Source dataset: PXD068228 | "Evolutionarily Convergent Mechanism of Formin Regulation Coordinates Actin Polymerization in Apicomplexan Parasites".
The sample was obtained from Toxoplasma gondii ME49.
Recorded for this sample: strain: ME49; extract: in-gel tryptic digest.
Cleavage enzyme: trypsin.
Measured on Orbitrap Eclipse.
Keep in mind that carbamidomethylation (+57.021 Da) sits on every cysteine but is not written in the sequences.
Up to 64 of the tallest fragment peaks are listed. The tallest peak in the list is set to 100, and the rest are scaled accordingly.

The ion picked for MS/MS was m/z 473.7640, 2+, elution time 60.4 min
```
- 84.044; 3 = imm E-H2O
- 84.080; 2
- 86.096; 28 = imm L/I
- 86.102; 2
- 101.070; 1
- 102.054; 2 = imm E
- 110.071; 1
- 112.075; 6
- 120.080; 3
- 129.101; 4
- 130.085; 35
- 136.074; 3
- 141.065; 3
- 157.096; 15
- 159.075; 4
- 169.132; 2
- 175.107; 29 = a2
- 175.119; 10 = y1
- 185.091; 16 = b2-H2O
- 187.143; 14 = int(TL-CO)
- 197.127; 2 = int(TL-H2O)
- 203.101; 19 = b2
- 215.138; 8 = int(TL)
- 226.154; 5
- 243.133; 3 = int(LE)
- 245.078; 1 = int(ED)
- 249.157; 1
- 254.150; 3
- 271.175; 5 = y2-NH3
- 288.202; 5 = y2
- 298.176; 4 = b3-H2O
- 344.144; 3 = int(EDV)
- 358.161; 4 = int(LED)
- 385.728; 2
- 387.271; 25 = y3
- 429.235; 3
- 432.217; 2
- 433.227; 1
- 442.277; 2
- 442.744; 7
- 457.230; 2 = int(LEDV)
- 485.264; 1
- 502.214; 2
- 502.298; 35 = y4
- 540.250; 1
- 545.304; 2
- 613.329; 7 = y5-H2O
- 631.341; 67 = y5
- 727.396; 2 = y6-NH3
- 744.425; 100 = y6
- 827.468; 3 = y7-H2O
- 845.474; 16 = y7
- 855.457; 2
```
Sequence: TTLEDVLR
Conf.: confident, 99%
Explained intensity: 78%; Bonds covered: 7 of 7; Protein: Trichohyalin (TGME49_225200, S8EXC3); Location: 841-848; Protein's organism: Toxoplasma gondii; Neutral mass: 945.513 Da